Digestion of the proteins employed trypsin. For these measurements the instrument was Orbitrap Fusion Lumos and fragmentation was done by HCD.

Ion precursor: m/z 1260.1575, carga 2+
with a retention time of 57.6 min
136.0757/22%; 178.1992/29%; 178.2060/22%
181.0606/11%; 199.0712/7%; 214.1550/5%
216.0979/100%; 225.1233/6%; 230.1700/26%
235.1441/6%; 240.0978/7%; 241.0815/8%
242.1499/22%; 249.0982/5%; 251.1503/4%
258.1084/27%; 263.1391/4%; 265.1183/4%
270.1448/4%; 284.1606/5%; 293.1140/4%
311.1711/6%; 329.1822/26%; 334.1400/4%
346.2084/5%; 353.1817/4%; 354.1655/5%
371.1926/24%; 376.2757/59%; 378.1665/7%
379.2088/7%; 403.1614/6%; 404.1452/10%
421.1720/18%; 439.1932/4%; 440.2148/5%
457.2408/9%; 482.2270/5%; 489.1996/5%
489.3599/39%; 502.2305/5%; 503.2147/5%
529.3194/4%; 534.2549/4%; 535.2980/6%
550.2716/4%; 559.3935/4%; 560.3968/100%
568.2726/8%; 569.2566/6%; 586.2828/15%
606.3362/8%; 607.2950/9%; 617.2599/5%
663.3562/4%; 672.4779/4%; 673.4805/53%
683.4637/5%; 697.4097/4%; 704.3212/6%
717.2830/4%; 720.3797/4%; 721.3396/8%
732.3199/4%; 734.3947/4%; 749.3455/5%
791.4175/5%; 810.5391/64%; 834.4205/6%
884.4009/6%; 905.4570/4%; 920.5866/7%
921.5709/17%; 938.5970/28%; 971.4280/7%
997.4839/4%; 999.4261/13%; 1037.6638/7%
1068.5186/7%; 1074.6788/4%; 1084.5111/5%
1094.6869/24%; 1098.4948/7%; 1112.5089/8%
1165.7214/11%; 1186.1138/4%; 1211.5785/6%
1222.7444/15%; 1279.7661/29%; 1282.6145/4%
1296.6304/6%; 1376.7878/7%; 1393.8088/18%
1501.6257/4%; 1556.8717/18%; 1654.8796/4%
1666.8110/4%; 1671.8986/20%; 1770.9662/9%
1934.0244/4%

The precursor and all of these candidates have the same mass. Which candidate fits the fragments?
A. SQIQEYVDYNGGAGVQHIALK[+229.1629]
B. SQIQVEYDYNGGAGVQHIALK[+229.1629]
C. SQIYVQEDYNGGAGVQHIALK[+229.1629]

SQIQEYVDYNGGAGVQHIALK[+229.1629] (A). b and y ions that find a matching peak: 22 for A, 18 for B and 17 for C.

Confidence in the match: 0.99
Fragment assignments: 136.08 imm(Y), 199.07 b2-NH3, 214.16 QI-CO internal, 216.10 b2, 230.17 whole tag, 235.14 YV-CO internal, 240.10 QE-H2O internal, 242.15 QI internal, 251.15 HI internal, 258.11 QE internal, 263.14 YV internal, 265.12 EY-CO internal, 293.11 EY internal, 311.17 b3-H2O, 329.18 b3, 353.18 IQE-H2O internal, 371.19 IQE internal, 376.28 y1, 378.17 YVD internal, 379.21 QHI internal, 403.16 QEY-H2O internal, 421.17 QEY internal, 440.21 b4-NH3, 457.24 b4, 489.36 y2, 534.25 IQEY internal, 560.40 y3, 568.27 b5-H2O, 569.26 b5-NH3, 586.28 b5, 673.48 y4, 697.41 y12++, 732.32 b6-NH3, 749.35 b6, 810.54 y5, 921.57 y6-NH3, 938.60 y6, 1037.66 y7, 1094.69 y8, 1165.72 y9, 1222.74 y10, 1279.77 y11, 1376.79 y12-NH3, 1393.81 y12, 1556.87 y13, 1654.88 y14-NH3, 1671.90 y14, 1770.97 y15, 1934.02 y16